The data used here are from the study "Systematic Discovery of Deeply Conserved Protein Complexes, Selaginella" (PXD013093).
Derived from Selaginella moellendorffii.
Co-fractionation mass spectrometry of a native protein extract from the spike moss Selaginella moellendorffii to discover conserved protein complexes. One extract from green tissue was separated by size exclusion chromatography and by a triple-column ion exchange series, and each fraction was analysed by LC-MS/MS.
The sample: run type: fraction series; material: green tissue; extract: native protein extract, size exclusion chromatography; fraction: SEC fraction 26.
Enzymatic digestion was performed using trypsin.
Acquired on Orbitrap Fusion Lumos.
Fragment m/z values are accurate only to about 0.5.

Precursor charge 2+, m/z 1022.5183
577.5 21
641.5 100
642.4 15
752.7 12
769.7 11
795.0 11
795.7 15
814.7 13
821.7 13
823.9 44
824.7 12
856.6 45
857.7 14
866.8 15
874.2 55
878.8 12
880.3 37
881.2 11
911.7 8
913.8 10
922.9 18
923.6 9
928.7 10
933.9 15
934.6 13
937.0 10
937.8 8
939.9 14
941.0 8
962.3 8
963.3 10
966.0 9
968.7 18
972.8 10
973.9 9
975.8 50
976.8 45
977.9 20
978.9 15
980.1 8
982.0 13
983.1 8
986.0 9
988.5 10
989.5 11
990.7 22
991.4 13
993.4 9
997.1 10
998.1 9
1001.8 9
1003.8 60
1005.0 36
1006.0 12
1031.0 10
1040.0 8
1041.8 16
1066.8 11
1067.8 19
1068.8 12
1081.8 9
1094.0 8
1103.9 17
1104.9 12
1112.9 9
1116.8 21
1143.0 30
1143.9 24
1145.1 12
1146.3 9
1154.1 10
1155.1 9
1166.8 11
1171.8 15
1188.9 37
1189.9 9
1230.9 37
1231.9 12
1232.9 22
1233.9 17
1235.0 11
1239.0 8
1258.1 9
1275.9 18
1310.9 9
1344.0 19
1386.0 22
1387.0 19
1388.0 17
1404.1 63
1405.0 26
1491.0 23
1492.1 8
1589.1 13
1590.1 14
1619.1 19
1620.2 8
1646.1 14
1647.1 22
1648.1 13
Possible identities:
* AQLLQM[Oxidation]LNLFSQPSYM[Oxidation]K: 99%
Calculated mass: 2043.0169 Da | Mass error: +2.5 ppm | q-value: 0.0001 | Measured neutral mass: 2043.022 Da
Peaks accounted for: {"y5": 641.5, "y6": 769.7, "y7": 856.6, "y8": 1003.8, "y9": 1116.8, "y10": 1230.9, "y11": 1344.0, "y12": 1491.0, "y13": 1619.1, "y14^2": 866.8, "b7": 814.7, "b8": 928.7, "b9": 1041.8, "b10": 1188.9, "b11": 1275.9, "b12": 1404.1, "b8-17": 911.7, "b10-17": 1171.8, "b12-18": 1386.0, "y5 iso1": 642.4, "y7 iso1": 857.7, "y8 iso1": 1005.0, "b10 iso1": 1189.9, "y10 iso1": 1231.9, "b12 iso1": 1405.0, "y12 iso1": 1492.1, "y13 iso1": 1620.2}